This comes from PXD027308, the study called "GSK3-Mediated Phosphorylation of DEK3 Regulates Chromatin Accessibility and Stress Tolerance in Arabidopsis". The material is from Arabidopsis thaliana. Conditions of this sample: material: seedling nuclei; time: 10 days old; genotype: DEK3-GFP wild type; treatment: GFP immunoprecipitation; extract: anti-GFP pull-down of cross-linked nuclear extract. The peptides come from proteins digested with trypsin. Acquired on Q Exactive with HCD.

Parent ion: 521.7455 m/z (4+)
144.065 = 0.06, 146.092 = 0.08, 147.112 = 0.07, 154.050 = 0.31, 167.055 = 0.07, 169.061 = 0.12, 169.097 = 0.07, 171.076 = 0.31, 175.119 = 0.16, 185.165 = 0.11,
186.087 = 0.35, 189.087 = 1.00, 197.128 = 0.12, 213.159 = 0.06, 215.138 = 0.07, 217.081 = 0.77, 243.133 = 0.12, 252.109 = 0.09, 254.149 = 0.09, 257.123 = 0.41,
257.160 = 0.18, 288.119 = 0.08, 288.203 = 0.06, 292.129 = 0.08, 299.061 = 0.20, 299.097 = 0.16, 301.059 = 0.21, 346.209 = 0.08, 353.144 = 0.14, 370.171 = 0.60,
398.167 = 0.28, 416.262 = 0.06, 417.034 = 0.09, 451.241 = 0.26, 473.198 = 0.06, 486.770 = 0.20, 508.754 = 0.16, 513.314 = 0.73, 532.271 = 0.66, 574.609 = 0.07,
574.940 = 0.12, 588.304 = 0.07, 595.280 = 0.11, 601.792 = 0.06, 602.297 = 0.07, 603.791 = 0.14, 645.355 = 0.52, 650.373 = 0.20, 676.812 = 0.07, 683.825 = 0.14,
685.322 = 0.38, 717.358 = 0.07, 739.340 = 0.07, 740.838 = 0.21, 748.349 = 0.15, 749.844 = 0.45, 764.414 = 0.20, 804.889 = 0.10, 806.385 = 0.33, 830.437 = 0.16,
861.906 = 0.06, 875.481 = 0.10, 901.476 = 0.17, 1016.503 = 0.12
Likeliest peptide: SEAGQIEYW(+3.99)DHNHPQLR
Confidence in the match: 90%
Formula: C90H130N28O30
Monoisotopic mass: 2082.9508 Da
Error: +1.0 ppm
Backbone bonds with an ion: 14 of 16
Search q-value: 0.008
Stretches of unproven order: S1-E2, G4-Q5
Assigned peaks: 175.119 -> y1 +R; 288.203 -> y2 +L; 416.262 -> y3 +Q; 513.314 -> y4 +P; 257.160 -> y4^2+; 650.373 -> y5 +H; 764.414 -> y6 +N; 901.476 -> y7 +H; 451.241 -> y7^2+; 1016.503 -> y8 +D; 508.754 -> y8^2+; 603.791 -> y9^2+ +W(+3.99); 685.322 -> y10^2+ +Y; 749.844 -> y11^2+ +E; 806.385 -> y12^2+ +I; 217.081 -> b2 +SE; 288.119 -> b3 +A; 473.198 -> b5 +GQ; 595.280 -> y9-NH3^2+; 676.812 -> y10-NH3^2+; 740.838 -> y11-H2O^2+; 861.906 -> y13-NH3^2+; 189.087 -> a2; 186.087 -> internal GQ; 215.138 -> internal IE-CO; 243.133 -> internal IE; 252.109 -> internal HN; 257.123 -> internal AGQ